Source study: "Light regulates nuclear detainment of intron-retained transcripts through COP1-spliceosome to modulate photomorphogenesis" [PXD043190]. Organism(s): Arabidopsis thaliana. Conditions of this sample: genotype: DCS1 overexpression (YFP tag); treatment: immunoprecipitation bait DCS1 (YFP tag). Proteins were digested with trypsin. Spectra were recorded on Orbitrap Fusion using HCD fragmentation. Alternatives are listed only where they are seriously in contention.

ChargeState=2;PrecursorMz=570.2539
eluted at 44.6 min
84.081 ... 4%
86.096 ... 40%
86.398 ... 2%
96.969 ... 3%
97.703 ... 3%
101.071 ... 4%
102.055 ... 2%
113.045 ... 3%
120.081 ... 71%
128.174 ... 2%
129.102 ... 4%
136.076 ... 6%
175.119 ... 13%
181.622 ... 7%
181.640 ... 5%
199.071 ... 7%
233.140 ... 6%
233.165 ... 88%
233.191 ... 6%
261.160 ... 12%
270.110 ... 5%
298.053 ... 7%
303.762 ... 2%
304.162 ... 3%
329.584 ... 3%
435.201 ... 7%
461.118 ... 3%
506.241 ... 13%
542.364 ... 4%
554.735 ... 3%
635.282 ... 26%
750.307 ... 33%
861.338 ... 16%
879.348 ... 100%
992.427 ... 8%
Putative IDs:
- FIEDEAMER: secure, 99%
Modifications: none
Calculated monoisotopic mass: 1138.4965 Da
Mass error: -2.8 ppm
Bond coverage: 8 of 8
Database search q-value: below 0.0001
Measured neutral mass: 1138.493 Da
Fragment ions: immonium L/I (86.096); immonium E (102.055); immonium F (120.081); y1 (175.119); a2 (233.165); b2 (261.160); y2 (304.162); y3 (435.201); y4 (506.241); y5 (635.282); y6 (750.307); y7-H2O (861.338); y7 (879.348); y8 (992.427)